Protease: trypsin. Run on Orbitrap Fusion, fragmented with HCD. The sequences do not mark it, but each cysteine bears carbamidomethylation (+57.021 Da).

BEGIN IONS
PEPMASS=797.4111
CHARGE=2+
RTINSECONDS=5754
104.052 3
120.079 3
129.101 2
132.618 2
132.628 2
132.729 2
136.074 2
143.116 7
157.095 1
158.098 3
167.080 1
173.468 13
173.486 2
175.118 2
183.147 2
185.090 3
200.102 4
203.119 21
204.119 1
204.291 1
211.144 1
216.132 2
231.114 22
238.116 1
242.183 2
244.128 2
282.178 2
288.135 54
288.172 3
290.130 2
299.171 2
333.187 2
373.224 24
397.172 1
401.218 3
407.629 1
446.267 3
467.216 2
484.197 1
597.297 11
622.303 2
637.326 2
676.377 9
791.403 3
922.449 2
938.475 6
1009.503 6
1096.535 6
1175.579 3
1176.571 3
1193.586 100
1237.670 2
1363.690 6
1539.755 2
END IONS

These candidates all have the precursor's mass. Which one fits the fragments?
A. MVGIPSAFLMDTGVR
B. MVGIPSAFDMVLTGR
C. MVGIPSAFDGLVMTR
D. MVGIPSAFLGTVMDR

The answer is B, MVGIPSAFDMVLTGR. In terms of matched b and y ions, the counts are 11 for A, 14 for B, 12 for C and 11 for D.

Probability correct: 0.99
Ion assignments:
mz,ion
104.052,immonium M
120.079,immonium F
129.101,internal-VG-CO
157.095,internal-VG
167.080,internal-PS-H2O
175.118,y1
183.147,internal-IP-CO
185.090,internal-PS
203.119,a2
211.144,internal-IP
231.114,b2
288.135,b3
333.187,y3
373.224,a4
401.218,b4
446.267,y4
597.297,y11++
676.377,y6
791.403,y7
938.475,y8
1009.503,y9
1096.535,y10
1175.579,y11-H2O
1176.571,y11-NH3
1193.586,y11
1363.690,y13